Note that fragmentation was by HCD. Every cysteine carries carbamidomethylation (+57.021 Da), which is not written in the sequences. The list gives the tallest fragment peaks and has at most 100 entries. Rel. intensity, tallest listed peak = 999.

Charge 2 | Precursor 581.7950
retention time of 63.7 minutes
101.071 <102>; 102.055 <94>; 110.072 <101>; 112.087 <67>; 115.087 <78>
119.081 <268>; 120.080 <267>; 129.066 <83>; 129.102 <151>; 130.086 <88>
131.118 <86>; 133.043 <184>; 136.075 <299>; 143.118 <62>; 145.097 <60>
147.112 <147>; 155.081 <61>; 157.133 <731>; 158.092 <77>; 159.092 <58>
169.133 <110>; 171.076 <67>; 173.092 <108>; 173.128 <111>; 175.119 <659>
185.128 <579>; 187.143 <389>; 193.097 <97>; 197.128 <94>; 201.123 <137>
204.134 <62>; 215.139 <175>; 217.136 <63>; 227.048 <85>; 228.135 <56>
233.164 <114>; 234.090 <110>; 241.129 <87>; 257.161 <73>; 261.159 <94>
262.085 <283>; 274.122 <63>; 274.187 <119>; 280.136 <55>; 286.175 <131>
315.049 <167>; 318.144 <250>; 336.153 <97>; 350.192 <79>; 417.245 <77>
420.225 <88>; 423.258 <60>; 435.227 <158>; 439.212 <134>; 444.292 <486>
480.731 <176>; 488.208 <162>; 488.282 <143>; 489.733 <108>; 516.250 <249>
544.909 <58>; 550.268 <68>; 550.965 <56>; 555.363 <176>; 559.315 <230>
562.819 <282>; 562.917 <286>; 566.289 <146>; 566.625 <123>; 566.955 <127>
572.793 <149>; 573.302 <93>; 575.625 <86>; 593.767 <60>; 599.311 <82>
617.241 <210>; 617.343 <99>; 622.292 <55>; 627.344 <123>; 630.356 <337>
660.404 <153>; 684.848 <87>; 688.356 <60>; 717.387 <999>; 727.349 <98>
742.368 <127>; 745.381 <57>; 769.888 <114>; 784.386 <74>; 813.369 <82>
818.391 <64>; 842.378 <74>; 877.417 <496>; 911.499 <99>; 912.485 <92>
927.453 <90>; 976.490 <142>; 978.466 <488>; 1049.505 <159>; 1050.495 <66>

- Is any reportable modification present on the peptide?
  No reportable modification.

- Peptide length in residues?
  The peptide is 11 residues long.

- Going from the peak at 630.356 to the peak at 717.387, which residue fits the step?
  That is a gap of 87.031, so it matches serine (S) (residue mass 87.032).

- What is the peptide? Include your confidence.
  {"LATCSADGIVR": "99%"}

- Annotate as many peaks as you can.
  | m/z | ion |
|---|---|
| 112.087 | imm(R-NH3) |
| 133.043 | imm(C(cam)) |
| 145.097 | internal AT-CO |
| 155.081 | internal AT-H2O |
| 157.133 | a2+ |
| 158.092 | y1-NH3+ |
| 173.092 | internal AT |
| 175.119 | y1+ |
| 185.128 | b2+ |
| 234.090 | internal TC-CO |
| 257.161 | y2-NH3+ |
| 262.085 | internal TC |
| 274.187 | y2+ |
| 286.175 | b3+ |
| 350.192 | y7-H2O++ |
| 439.212 | y8++ |
| 444.292 | y4+ |
| 480.731 | y9-H2O++ |
| 489.733 | y9++ |
| 516.250 | y10-H2O++ |
| 559.315 | y5+ |
| 572.793 | parent-H2O++ |
| 630.356 | y6+ |
| 717.387 | y7+ |
| 877.417 | y8+ |
| 978.466 | y9+ |
| 1049.505 | y10+ |

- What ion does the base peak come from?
  The signal at m/z 717.387 corresponds to y7+, namely the last 7 residues (SADGIVR), charge 1+.